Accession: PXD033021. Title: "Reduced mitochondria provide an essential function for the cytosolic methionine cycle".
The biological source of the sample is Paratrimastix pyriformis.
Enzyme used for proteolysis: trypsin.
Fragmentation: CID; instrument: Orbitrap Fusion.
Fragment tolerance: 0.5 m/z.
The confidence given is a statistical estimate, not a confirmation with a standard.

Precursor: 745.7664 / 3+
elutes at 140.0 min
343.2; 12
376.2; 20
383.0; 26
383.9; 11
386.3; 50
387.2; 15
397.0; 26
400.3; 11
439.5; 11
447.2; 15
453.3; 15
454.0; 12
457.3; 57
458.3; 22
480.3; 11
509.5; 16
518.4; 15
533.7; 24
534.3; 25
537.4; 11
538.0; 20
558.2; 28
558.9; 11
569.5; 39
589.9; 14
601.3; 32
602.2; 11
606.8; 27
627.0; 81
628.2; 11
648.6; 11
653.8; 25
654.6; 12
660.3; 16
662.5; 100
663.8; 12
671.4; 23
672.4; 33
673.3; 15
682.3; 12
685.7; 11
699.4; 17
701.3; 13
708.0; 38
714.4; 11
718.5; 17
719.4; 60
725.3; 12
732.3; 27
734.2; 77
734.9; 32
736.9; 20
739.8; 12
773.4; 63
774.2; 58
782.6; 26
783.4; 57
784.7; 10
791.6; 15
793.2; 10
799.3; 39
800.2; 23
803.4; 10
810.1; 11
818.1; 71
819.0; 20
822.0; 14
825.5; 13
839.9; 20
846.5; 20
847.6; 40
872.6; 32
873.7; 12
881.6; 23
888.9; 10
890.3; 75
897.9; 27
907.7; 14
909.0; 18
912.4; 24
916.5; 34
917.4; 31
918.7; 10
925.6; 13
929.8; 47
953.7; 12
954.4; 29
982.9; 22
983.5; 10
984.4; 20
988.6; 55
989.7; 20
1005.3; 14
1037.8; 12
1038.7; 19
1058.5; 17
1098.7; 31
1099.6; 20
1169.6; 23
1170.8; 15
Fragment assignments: b1 (343.2) | y3 (400.3) | y4 (457.3) | y4 isotope (458.3) | y5 (558.2) | b9^2+ (569.5) | b10^2+ (627.0) | b4 (660.3) | b11^2+ (662.5) | y6 (671.4) | y13^2+ (682.3) | b12^2+ (719.4) | b5 (773.4) | b13^2+ (783.4) | y7 (799.3) | y7 isotope (800.2) | b14^2+ (839.9) | b6 (872.6) | b6 isotope (873.7) | b15^2+ (890.3) | y8 (912.4) | b16^2+ (918.7) | y9 (983.5) | y10 (1098.7) | y10 isotope (1099.6) | y11 (1169.6)
Proposed peptide: [TMT6plex]-LVAFLVGHADAIQLTGPQR (near certain)
Calculated monoisotopic mass: 2234.2738 Da | Precursor error: +1.6 ppm | Backbone bonds with an ion: 13 of 18 | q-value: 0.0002 | Taxon: Paratrimastix pyriformis